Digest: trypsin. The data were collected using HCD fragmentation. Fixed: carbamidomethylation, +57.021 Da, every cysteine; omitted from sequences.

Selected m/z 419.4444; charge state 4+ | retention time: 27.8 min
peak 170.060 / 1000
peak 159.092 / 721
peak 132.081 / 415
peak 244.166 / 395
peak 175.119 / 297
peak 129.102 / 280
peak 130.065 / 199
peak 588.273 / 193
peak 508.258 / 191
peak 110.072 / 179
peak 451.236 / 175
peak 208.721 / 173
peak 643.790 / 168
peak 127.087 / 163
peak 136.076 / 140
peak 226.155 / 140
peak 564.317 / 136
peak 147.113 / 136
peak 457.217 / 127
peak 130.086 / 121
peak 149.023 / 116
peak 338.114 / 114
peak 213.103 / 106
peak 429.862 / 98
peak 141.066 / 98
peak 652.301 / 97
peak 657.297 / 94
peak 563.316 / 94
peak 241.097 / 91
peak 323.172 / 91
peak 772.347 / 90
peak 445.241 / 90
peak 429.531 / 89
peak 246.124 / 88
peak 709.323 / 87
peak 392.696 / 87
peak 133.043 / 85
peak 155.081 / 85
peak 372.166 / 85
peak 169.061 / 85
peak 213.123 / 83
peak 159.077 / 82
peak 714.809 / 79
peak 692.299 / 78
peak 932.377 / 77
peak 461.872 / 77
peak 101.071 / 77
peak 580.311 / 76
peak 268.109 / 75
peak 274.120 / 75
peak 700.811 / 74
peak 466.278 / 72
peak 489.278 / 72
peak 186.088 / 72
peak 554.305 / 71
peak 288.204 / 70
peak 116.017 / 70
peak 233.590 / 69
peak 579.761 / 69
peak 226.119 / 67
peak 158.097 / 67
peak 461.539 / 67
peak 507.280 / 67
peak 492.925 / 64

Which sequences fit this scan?
WANQCNYRHSNPK (confidence 0.99)

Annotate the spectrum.
101.071 imm. Q, 110.072 imm. H, 129.102 y1-H2O, 130.086 y1-NH3, 133.043 imm. C(cam), 136.076 imm. Y, 147.113 y1, 159.092 imm. W, 226.155 y2-H2O, 244.166 y2, 372.166 b3, 445.241 y4, 451.236 y7^2+, 508.258 y8^2+, 579.761 y9-NH3^2+, 588.273 y9^2+, 643.790 y10-NH3^2+, 652.301 y10^2+, 700.811 y11-NH3^2+, 709.323 y11^2+

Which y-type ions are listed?
y1, y2, y4, y7, y8, y9, y10 and y11.

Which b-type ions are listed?
b3.